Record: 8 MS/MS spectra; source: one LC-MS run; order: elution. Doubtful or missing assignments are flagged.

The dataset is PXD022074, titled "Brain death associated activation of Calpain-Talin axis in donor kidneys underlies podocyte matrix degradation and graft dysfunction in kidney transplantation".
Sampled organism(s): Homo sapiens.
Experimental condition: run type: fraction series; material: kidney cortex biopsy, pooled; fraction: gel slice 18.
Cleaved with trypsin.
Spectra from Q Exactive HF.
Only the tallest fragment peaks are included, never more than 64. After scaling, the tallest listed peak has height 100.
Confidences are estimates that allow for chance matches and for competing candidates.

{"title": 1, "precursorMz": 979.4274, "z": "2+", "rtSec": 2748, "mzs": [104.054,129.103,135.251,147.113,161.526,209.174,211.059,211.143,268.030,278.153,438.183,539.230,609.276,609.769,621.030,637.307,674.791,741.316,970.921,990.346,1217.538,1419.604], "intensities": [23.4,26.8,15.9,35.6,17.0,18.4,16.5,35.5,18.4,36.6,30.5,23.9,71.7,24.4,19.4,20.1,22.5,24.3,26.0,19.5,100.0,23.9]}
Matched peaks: y1 at 147.113, y2 at 278.153, y3 at 438.183, y4 at 539.230, b2 at 211.143, b10 at 1217.538, b10++ at 609.276, b11++ at 674.791, y1-H2O at 129.103, imm M at 104.054
Sequences that fit:
* [Delta:H(2)C(2)]-LAEQAERYDDMATC[Carbamidomethyl]MK (30%)
* anything else (70%)

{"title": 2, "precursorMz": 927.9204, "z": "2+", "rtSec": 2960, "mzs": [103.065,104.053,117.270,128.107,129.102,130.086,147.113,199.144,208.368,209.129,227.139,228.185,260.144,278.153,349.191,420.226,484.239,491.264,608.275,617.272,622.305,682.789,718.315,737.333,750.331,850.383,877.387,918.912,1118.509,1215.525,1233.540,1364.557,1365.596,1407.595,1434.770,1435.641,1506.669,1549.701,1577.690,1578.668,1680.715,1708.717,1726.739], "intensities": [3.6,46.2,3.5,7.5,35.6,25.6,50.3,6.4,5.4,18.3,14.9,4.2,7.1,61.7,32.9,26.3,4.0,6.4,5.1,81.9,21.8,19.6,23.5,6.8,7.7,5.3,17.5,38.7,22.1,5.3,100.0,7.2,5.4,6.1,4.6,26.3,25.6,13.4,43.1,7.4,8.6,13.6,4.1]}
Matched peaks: y1 at 147.113, y2 at 278.153, y3 at 349.191, y4 at 420.226, y5 at 491.264, y6 at 622.305, y7 at 737.333, y13++ at 750.331, y15++ at 850.383, b2 at 227.139, b4 at 484.239, b9 at 1118.509, b10 at 1233.540, b10++ at 617.272, b11++ at 682.789, b12++ at 718.315, b13 at 1506.669, b14 at 1577.690, b15 at 1708.717, y1-H2O at 129.102, y1-NH3 at 130.086, y2-H2O at 260.144, b2-H2O at 209.129, b10-H2O at 1215.525, b10-H2O++ at 608.275, a1 at 128.107, a2 at 199.144, a14 at 1549.701, prec-H2O++ at 918.912, imm M at 104.053
Sequences that fit:
* [Acetyl]-LAEQAERYDDMAAAMK (65%)
* anything else (35%)

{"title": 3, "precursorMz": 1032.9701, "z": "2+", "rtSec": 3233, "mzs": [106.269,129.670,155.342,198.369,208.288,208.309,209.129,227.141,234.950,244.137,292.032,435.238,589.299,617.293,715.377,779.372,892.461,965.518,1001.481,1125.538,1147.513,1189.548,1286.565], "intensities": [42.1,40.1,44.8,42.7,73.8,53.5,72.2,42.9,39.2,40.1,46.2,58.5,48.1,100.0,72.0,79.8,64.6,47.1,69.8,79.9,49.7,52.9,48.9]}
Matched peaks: y3 at 435.238, y7 at 779.372, y8 at 892.461, y10 at 1189.548, b2 at 227.141, b5 at 617.293, b10 at 1286.565, y7-CH4SO at 715.377, y9-CH4SO at 965.518, b2-H2O at 209.129, a5 at 589.299
Sequences that fit:
* [Acetyl]-LAENFC[Carbamidomethyl]VC[Carbamidomethyl]HLATGDM[Oxidation]LR (35%)
* anything else (65%)

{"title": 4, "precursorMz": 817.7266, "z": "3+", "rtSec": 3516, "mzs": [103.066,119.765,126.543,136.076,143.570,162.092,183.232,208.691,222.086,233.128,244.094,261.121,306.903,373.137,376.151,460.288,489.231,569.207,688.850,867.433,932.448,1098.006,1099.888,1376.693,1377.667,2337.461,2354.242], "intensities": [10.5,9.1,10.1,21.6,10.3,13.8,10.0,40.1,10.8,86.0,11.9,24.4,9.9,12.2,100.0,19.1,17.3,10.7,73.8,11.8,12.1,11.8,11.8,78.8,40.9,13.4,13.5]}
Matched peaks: y4 at 460.288, y12 at 1376.693, y12++ at 688.850, b2 at 261.121, b3 at 376.151, b4 at 489.231, a1 at 162.092, a2 at 233.128, internal DQ at 244.094, internal EDQ at 373.137, imm Y at 136.076
Sequences that fit:
* [Delta:H(2)C(2)]-YADLTEDQLPSC[Carbamidomethyl]ESLKDTIAR (40%)
* anything else (60%)

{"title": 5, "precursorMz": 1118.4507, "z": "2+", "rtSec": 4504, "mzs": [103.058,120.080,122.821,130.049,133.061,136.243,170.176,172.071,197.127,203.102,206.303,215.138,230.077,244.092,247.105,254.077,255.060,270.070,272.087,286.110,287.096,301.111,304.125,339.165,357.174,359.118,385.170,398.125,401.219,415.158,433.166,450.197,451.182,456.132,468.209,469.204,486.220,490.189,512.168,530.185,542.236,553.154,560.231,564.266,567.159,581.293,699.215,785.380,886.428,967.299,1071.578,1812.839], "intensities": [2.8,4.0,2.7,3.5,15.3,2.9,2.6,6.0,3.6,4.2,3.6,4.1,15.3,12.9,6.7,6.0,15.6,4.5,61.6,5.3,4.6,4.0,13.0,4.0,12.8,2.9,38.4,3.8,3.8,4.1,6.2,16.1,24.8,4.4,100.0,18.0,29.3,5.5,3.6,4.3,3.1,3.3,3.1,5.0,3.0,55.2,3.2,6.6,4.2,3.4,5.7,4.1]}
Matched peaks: y1 at 133.061, y2 at 247.105, y3 at 304.125, y4 at 433.166, y5 at 490.189, b2 at 272.087, b3 at 385.170, b4 at 486.220, b6 at 785.380, b7 at 886.428, y2-NH3 at 230.077, y3-NH3 at 287.096, y4-H2O at 415.158, y6-NH3 at 530.185, b2-H2O at 254.077, b2-NH3 at 255.060, b4-H2O at 468.209, b5-H2O at 581.293, a1 at 130.049, a2 at 244.092, a3 at 357.174, internal GN at 172.071, internal LT-H2O at 197.127, internal LT at 215.138, internal EGN at 301.111, internal QDD at 359.118, internal TLW at 401.219
Sequences that fit:
* [Acetyl]-DNLTLWTSDQQDDDGGEGNN (90%)
Modifications: acetylation on the N-terminus | Protein's organism: Homo sapiens

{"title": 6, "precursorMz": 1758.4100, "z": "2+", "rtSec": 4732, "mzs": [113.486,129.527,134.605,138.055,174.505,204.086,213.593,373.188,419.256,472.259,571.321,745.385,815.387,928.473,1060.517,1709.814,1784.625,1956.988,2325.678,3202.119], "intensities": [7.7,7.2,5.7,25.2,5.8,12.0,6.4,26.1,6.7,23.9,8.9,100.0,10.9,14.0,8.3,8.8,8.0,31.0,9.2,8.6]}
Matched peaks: y6 at 745.385, y9 at 1060.517, y17 at 1956.988, b3 at 373.188, b4 at 472.259, b5 at 571.321, b7 at 815.387, b8 at 928.473
Sequences that fit:
* MIQVVDEIDSITTLPDLTPLFISIDPERDTK at M+1 (60%)
* anything else (40%)

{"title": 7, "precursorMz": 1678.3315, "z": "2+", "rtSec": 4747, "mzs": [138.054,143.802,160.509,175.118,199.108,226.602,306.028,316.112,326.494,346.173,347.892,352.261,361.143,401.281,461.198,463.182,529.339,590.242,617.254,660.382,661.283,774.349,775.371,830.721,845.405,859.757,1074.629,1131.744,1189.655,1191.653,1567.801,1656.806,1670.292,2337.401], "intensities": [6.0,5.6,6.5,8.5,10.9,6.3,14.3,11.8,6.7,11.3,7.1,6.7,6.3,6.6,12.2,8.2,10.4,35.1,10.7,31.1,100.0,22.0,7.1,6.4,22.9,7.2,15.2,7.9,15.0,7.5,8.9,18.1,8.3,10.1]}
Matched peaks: y1 at 175.118, y3 at 401.281, y4 at 529.339, y5 at 660.382, y9 at 1074.629, y10 at 1189.655, b2 at 199.108, b3 at 346.173, b4 at 461.198, b5 at 590.242, b6 at 661.283, b7 at 774.349, b8 at 845.405, internal DEA at 316.112, internal AFDE at 463.182
Sequences that fit:
* [Delta:H(2)C(2)]-TAFDEAIAELDTLNEESYKDSTLIMQLLR (40%)
* anything else (60%)

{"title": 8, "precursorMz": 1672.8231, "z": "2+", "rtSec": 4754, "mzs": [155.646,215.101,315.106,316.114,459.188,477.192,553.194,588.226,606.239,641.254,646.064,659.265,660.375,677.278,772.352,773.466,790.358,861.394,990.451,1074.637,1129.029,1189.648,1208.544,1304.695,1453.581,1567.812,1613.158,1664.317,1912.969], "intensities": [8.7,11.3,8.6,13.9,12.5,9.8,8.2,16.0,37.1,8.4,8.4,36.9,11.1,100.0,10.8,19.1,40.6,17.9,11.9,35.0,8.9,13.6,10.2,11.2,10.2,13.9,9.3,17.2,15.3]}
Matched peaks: y5 at 660.375, y6 at 773.466, y9 at 1074.637, y10 at 1189.648, y13 at 1567.812, y16 at 1912.969, b2 at 215.101, b4 at 477.192, b5 at 606.239, b6 at 677.278, b7 at 790.358, b8 at 861.394, b9 at 990.451, b4-H2O at 459.188, b5-H2O at 588.226, b6-H2O at 659.265, b7-H2O at 772.352, prec-NH3++ at 1664.317, internal DEA at 316.114
Sequences that fit:
* [Acetyl]-TAFDEAIAELDTLSEESYKDSTLIMQLLR (40%)
* anything else (60%)